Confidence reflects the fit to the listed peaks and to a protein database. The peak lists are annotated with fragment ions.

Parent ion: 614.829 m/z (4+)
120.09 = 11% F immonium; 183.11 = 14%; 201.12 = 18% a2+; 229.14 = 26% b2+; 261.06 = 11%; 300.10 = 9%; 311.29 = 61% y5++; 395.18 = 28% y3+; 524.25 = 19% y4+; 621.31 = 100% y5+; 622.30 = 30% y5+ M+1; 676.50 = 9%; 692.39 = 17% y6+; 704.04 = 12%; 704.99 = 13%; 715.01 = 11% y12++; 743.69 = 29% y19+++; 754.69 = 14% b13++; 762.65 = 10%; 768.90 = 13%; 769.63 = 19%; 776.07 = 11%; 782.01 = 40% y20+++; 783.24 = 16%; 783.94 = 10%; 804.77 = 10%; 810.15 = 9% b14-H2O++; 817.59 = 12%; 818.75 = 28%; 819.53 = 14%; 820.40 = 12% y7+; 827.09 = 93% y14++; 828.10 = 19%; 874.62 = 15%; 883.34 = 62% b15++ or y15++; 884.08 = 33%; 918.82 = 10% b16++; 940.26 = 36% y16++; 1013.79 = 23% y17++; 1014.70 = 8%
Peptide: IDTTFLISHRLPLEQAPEGYR 0.99
Chemical formula: C111H174N30O33
Calculated mass: 2455.2860 Da
Backbone bonds with an ion: 12 of 20
From protein: Glutathione-dependent formaldehyde dehydrogenase (N4G62_01635, A0ABU5LLC0)
Residues: 353-373
Order not shown by the fragments: S8-H9, R10-L13, G19-R21

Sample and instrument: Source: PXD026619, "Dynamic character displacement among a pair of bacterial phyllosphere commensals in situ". The study's record names Rhizobium sp. Leaf68 and Sphingomonas sp. Leaf257. Peptides were produced with trypsin as the protease. Instrument and fragmentation method: Orbitrap Fusion, HCD. Fragment tolerance: 0.5 m/z.